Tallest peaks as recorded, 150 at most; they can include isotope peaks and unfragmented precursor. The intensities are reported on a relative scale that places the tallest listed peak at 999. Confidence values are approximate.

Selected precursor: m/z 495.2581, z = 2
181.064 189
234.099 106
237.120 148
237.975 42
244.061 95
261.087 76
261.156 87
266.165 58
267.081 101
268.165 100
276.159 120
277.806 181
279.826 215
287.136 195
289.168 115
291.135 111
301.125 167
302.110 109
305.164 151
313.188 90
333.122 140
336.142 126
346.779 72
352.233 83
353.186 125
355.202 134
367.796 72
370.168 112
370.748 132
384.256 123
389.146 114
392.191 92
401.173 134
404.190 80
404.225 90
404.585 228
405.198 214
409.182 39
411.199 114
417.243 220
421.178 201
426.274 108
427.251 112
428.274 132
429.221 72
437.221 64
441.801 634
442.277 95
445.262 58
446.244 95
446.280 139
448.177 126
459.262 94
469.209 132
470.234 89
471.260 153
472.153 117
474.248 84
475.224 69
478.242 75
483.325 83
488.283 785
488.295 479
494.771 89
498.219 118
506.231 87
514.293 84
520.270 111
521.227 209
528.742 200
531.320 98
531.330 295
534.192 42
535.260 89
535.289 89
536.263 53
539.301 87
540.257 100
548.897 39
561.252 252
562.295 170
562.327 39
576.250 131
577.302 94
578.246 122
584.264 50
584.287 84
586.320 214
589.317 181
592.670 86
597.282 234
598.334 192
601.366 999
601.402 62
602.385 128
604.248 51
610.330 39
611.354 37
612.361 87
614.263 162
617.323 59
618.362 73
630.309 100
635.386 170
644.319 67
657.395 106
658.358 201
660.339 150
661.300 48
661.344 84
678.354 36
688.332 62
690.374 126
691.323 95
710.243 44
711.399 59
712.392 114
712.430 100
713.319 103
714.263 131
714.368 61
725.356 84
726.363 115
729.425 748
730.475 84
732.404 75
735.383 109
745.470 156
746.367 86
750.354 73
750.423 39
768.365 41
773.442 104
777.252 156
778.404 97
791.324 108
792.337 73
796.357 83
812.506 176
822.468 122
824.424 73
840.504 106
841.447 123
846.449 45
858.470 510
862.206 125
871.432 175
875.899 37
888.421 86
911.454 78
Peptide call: MEQLAIER
Confidence in the match: 0.99
Modifications: none
Calculated monoisotopic mass: 988.5012 Da
Precursor mass error: +0.5 ppm
Intensity explained: 21%
Backbone bonds with an ion: 5 of 7
Stretches of unproven order: I6-R8
Peak identities: y3 at 417.243, y4 at 488.283, y5 at 601.366, y6 at 729.425, y7 at 858.470, b2 at 261.087, b3 at 389.146, y2-NH3 at 287.136, y4-NH3 at 471.260, y6-NH3 at 712.392, y7-NH3 at 841.447, internal QLA at 313.188, internal QLAI at 426.274

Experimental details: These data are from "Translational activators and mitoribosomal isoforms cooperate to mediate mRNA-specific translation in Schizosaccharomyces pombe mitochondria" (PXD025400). Taxon: Schizosaccharomyces pombe 927. The sample: material: mitochondria; extract: anti-cMyc immunoprecipitate. The peptides come from proteins digested with trypsin. Mass spectrometer: timsTOF Pro.